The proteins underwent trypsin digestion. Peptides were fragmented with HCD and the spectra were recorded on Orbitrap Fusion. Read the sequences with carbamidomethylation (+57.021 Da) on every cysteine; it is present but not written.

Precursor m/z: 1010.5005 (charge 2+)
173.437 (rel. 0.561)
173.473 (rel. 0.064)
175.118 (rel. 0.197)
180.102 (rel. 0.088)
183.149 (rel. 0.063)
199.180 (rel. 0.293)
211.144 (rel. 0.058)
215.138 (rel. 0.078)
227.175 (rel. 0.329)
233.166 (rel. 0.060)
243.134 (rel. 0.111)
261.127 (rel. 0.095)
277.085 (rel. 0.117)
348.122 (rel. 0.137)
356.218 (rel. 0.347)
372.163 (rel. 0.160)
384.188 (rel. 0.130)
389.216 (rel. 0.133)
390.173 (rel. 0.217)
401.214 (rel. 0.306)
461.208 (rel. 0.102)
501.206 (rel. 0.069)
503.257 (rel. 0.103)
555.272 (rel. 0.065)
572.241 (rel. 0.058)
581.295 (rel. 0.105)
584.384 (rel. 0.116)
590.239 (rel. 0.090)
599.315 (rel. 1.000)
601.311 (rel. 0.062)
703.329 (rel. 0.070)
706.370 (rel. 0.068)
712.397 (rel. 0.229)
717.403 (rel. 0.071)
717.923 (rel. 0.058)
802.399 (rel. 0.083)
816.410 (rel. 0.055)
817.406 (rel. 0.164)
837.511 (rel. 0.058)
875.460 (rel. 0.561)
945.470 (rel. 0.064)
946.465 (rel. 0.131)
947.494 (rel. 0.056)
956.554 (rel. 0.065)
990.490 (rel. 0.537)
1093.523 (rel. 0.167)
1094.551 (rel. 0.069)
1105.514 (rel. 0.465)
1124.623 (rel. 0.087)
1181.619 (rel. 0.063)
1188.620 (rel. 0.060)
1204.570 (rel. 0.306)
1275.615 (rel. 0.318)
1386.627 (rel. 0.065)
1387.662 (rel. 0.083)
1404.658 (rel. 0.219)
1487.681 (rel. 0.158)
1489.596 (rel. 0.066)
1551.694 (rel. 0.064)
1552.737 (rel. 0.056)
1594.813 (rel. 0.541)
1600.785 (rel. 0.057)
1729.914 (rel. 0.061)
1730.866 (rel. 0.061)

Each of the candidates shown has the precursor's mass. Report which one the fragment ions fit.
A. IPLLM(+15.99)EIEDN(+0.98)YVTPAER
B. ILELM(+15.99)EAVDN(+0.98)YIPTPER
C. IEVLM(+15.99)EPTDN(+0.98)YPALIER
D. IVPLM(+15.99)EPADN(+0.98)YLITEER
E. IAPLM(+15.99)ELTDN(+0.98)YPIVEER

Candidate B.

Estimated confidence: high, 99%
Ions assigned: y_5 599.315, y_7 875.460, y_8 990.490, y_9 1105.514, b_3 356.218, b_2 227.175, y_11 1275.615, y_3 401.214, y_10 1204.570, a_2 199.180, y_6 712.397, y_12 1404.658, y_1 175.118, int. M(+15.99)EA 348.122, y_3-NH3 384.188, int. M(+15.99)E 277.085, int. LE 243.134, y_5-H2O 581.295, int. LM(+15.99)EA 461.208, int. LM(+15.99) 261.127, int. LE-CO 215.138, y_13 1551.694, int. IP-CO 183.149, int. IP 211.144, y_14-CH4SO 1600.785, b_7 816.410